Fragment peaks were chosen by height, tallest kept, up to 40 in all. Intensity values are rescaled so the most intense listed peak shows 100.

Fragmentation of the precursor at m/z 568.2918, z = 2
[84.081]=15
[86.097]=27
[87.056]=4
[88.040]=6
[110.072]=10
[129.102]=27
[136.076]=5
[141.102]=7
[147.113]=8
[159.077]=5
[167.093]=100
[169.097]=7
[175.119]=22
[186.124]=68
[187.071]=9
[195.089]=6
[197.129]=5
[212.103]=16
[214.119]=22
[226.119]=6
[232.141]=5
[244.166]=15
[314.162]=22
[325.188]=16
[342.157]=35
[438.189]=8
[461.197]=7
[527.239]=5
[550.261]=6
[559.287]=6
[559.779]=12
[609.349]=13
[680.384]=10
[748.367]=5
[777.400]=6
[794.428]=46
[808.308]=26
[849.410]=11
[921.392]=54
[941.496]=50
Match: H(cam)FNAPSHIR
Match confidence: 80%
Next best: (cam)-HFNAPSHIR, probability 10%
Protein match: Large ribosomal subunit protein uL24 (RPL26, P61254)
Organism: Homo sapiens
Labelled peaks under the best match: 175.119 -> y1; 609.349 -> y5; 680.384 -> y6; 794.428 -> y7; 941.496 -> y8; 342.157 -> b2; 527.239 -> b4; 777.400 -> y7-NH3; 438.189 -> b3-H2O; 167.093 -> a1; 314.162 -> a2; 559.287 -> precursor-H2O++; 559.779 -> precursor-NH3++; 141.102 -> int. AP-CO; 169.097 -> int. AP; 86.097 -> imm L/I; 87.056 -> imm N; 110.072 -> imm H

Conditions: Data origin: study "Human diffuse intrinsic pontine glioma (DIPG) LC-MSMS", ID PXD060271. The material is from Homo sapiens. The sample: material: cells; extract: anti-Flag immunoprecipitation. Digestion was done with trypsin. Fragmentation was carried out by HCD, with Q Exactive HF as the instrument.